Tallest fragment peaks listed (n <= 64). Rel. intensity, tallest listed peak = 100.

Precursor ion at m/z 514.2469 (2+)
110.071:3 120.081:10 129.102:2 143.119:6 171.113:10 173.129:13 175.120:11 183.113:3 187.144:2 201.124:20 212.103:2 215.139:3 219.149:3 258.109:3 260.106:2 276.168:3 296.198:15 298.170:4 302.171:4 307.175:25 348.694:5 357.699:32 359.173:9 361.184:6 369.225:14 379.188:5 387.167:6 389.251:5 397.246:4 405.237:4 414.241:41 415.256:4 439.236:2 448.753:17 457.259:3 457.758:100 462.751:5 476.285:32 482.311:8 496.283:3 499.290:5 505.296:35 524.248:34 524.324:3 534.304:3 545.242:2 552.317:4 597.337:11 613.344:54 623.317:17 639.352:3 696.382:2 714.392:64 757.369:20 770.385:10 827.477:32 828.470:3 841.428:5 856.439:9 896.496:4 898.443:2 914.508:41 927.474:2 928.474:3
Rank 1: EGAFVYADR 90%
Mods: none; Theoretical neutral mass: 1026.4771 Da; Intensity explained: 13%; Cleavages seen: 7 of 8; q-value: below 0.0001; Order not shown by the fragments: A7-D8
Assigned peaks:
y1	175.120
y3	361.184
y4	524.248
y5	623.317
y6	770.385
y7	841.428
y8	898.443
b3	258.109
b4-H2O	387.167
Imm-F	120.081
Apparently also in the isolation window: ISLTHSLTR, 2+, precursor 514.30. Ions: b2 201.124, y2 276.168, y3 389.251, b4 415.256, y4 476.285, b5 552.317, y5 613.344, b6 639.352, y6 714.392, y7 827.477, y8 914.508

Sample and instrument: Digestion was done with trypsin. Instrument = Orbitrap Fusion Lumos; fragmentation = HCD.